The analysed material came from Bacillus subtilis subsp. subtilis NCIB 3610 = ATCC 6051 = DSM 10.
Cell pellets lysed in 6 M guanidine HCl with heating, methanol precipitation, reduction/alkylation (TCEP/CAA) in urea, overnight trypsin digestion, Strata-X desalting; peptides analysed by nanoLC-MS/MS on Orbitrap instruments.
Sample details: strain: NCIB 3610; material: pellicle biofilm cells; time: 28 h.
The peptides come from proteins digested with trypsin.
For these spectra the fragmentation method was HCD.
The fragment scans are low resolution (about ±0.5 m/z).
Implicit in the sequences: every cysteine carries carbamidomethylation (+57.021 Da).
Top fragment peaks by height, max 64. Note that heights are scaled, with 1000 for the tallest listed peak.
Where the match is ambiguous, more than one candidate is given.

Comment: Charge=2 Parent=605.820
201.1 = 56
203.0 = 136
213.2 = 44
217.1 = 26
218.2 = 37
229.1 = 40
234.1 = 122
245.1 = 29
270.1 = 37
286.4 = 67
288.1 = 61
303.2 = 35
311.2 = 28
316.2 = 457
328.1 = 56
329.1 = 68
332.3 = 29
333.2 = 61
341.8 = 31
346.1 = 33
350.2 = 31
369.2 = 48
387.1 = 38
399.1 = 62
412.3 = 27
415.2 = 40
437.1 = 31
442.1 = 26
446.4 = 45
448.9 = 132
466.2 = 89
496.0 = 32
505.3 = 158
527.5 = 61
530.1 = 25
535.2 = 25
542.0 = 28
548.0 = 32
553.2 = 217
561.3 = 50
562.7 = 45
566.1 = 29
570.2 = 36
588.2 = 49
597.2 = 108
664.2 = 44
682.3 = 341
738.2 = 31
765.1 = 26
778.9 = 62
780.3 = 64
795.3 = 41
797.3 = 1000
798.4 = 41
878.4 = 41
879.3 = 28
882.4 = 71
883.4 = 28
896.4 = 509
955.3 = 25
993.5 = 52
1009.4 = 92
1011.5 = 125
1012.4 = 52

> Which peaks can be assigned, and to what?
234.1 [y2]; 333.2 [y3]; 446.4 [y4]; 561.3 [y5]; 795.3 [y7]; 882.4 [y8]; 1011.5 [y9]; 329.1 [b3]; 878.4 [b8]; 217.1 [y2-NH3]; 316.2 [y3-NH3]; 993.5 [y9-H2O]; 311.2 [b3-H2O]; 399.1 [b4-NH3]; 879.3 [b8 13C]; 883.4 [y8 13C]; 1012.4 [y9 13C]

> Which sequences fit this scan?
AKESSFDIVSK [0.99]

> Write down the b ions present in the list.
b3 and b8.